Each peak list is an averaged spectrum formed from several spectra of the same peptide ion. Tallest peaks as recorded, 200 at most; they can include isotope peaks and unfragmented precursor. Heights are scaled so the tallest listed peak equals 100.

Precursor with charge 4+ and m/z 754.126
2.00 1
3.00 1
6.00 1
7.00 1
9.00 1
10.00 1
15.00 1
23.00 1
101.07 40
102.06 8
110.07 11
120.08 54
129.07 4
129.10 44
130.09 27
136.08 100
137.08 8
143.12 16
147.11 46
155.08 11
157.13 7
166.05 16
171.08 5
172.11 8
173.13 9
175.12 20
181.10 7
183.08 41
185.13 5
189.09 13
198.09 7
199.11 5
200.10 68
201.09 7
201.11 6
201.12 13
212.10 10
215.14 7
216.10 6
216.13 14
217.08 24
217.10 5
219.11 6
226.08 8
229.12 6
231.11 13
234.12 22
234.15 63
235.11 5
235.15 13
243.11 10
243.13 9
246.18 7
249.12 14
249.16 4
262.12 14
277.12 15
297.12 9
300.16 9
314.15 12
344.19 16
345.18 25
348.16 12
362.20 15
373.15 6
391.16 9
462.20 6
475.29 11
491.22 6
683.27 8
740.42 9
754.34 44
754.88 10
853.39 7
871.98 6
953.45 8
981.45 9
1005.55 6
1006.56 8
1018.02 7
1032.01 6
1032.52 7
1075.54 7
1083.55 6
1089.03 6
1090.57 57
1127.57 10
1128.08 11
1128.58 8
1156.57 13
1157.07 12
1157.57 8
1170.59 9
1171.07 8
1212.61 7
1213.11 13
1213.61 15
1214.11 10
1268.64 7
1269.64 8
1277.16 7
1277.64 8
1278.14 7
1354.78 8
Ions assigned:
m/z 147.11: y1 +K
m/z 234.15: y2 +S
m/z 362.20: y3 +Q
m/z 475.29: y4 +L
m/z 1006.56: y9
m/z 740.42: y13²⁺
m/z 1277.16: y22²⁺
m/z 200.10: b2 +AQ
m/z 314.15: b3 +N
m/z 683.27: b6 +FE(+21.98)A
m/z 853.39: b8 +VA
m/z 981.45: b9 +Q
m/z 129.10: y1-H2O
m/z 130.09: y1-NH3
m/z 216.13: y2-H2O
m/z 344.19: y3-H2O
m/z 345.18: y3-NH3
m/z 1268.64: y22-NH3²⁺
m/z 183.08: b2-NH3
m/z 297.12: b3-NH3
m/z 172.11: a2
m/z 953.45: a9
m/z 157.13: internal-LA-CO
m/z 173.13: internal-SL-CO
m/z 185.13: internal-LA
m/z 198.09: internal-QS-H2O
m/z 201.12: internal-SL
m/z 216.10: internal-QS
m/z 234.12: internal-NF-CO
m/z 235.11: internal-AY
m/z 243.11: internal-QN
m/z 262.12: internal-NF
m/z 391.16: internal-QFD
m/z 491.22: internal-AQYQ
m/z 101.07: imm(Q)
m/z 120.08: imm(F)
m/z 136.08: imm(Y)
m/z 137.08: imm(Y) iso1
m/z 201.11: b2 iso1
m/z 235.15: y2 iso1
m/z 1277.64: y22²⁺ iso1
m/z 1278.14: y22²⁺ iso2
Suggested sequence: AQNFEAVAQYQFDFGLRPSLAYLQSK and a sodium ion in place of a proton (+21.982 Da), position not fixed by the fragments [strong, 90%]
Protein: Outer membrane porin C (ompC, P06996) | Species: Escherichia coli

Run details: The sample originates from Escherichia coli. Ions fragmented via HCD.